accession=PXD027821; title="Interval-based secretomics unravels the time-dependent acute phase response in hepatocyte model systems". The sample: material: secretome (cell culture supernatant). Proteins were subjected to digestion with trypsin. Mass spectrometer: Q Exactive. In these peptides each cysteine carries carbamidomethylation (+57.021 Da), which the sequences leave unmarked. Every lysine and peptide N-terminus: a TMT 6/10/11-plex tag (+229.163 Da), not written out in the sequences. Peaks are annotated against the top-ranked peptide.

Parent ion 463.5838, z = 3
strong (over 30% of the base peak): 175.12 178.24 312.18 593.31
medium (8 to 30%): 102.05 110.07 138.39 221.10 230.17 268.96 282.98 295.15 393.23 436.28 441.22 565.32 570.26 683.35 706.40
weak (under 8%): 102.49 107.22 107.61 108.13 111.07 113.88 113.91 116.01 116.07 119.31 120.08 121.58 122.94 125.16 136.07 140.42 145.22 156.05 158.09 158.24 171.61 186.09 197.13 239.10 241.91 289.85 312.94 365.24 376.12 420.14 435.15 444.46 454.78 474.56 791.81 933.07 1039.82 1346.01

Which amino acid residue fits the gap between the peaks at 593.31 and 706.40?
Spacing 113.09 -> leucine or isoleucine (L/I), residue mass 113.08.

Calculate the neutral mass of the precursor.
Computed: 1387.730 Da. Method: (m/z − 1.00728) × 3.

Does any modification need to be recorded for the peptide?
No, nothing to report.

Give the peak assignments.
y1 +R (175.12), y2 +H (312.18), y3 +E (441.22), y4 +E (570.26), y5 +L (683.35), b1 +Y (393.23), b3 +AE (593.31), b4 +L (706.40), y2-NH3 (295.15), a1 (365.24), a2 (436.28), a3 (565.32), imm E (102.05), imm H (110.07), imm Y (136.07), whole tag (230.17)

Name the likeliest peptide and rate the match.
YAELLEEHR, probability 99%

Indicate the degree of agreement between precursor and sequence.
m/z (calc) = 463.5839; error = -0.2 ppm.

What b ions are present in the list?
b1, b3 and b4.

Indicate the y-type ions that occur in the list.
y1, y2, y3, y4 and y5.

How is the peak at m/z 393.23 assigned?
The ion observed at m/z 393.23 is b1. It represents the first residue (Y), charge 1+.